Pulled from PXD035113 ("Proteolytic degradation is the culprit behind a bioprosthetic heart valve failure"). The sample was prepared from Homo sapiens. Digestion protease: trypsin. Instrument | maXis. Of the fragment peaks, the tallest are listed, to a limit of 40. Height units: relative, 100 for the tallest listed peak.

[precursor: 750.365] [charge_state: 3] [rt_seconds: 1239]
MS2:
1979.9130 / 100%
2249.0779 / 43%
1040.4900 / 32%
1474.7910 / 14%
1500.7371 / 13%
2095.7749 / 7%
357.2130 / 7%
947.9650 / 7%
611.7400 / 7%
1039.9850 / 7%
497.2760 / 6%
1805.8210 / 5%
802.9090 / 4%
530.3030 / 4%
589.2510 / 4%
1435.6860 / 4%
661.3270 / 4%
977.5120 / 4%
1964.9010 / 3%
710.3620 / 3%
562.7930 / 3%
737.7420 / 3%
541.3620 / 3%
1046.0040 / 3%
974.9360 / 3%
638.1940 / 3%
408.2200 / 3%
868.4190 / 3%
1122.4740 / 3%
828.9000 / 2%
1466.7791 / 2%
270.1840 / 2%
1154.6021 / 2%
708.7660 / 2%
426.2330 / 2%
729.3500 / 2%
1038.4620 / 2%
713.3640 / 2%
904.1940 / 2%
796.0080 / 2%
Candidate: [Carbamidomethyl]-IVSSAMEPDREYHFGQAVR 0.40
Neutral mass: 2248.073 Da
Peak labels: 270.1840 [b2+] | 357.2130 [b3+] | 426.2330 [b4-H2O+] | 497.2760 [b5-H2O+] | 530.3030 [y5+] | 729.3500 [y12-NH3++] | 977.5120 [y8+] | 1039.9850 [y18++] | 1805.8210 [y15+] | 1979.9130 [y17+] | 2249.0779 [precursor+]